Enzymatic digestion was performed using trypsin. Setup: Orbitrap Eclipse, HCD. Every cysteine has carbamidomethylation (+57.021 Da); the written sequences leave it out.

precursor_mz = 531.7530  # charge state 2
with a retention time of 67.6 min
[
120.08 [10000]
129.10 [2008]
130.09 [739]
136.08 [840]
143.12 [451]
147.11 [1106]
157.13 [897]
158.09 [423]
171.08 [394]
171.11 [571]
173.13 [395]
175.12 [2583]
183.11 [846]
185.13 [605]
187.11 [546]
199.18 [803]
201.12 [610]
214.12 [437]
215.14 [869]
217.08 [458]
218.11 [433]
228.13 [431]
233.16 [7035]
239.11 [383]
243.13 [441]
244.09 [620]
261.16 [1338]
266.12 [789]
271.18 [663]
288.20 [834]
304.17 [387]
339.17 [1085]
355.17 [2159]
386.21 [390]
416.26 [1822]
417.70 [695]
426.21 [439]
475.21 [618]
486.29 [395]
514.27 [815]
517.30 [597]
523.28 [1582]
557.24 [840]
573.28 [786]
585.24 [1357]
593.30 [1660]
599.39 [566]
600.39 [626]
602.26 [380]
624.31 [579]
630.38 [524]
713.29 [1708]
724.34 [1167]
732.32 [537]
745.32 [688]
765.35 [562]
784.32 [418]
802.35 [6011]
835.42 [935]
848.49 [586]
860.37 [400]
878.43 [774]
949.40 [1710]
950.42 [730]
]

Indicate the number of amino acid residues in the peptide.
10 residues long.

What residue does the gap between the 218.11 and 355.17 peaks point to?
The gap comes to 137.06. The residue that fits is histidine (H), residue mass 137.06.

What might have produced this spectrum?
LFGGDFAHQA
P(correct): 99%

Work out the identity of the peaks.
immonium F = 120.08 | a2 = 233.16 | y8 = 802.35 | y3 = 355.17 | y9 = 949.40 | b2 = 261.16 | int. HQ = 266.12 | y5 = 573.28 | y7 = 745.32 | y9++ = 475.21 | y4 = 426.21 | y2 = 218.11 | y8-H2O = 784.32

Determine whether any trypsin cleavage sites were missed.
None present.